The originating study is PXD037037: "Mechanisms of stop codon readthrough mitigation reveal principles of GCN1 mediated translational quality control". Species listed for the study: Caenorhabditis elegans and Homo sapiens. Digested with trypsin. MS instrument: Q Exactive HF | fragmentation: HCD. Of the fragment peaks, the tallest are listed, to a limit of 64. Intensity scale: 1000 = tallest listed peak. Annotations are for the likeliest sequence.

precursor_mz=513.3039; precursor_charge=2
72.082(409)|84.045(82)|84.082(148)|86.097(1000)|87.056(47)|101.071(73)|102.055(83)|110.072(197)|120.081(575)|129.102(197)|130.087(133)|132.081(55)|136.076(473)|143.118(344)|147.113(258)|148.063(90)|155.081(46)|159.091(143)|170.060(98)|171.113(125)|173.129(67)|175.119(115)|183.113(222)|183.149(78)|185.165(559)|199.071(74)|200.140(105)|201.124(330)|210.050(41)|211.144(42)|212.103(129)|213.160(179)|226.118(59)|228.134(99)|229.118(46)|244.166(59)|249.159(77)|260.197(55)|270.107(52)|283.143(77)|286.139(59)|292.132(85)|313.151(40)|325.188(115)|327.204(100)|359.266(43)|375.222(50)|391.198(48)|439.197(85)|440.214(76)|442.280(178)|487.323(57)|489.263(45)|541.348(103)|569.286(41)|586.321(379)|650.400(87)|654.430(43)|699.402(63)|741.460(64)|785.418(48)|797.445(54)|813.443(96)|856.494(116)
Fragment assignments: {"y1 +K": 147.11, "y3 +LD": 375.22, "y4 +N": 489.26, "y5 +P": 586.32, "y6 +L": 699.40, "y7 +N": 813.44, "b2 +LV": 213.16, "b3 +N": 327.20, "y1-H2O": 129.10, "y1-NH3": 130.09, "y5-NH3": 569.29, "a2": 185.17, "int. NLP": 325.19, "int. PNLD": 440.21, "imm(V)": 72.08, "imm(K-NH3)": 84.08, "imm(L/I)": 86.10, "imm(N)": 87.06}
ID: LVNLPNLDK - high
Mods: none | Monoisotopic mass: 1024.5917 Da | Mass error: +1.5 ppm | Matched intensity: 43% | Bond coverage: 6 of 8 | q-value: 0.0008 | From protein: Putative RNA polymerase II subunit B1 CTD phosphatase rpap-2 (rpap-2, P30641) | Precursor neutral mass: 1024.593 Da | Residues the ladder does not order: L1-V2, L7-D8
Further peaks fit a co-eluting peptide: AVDSLVPIGR [z=2] - b2 171.11, y1 175.12, b3 286.14, y4 442.28, y5 541.35, y6 654.43, y7 741.46, y8 856.49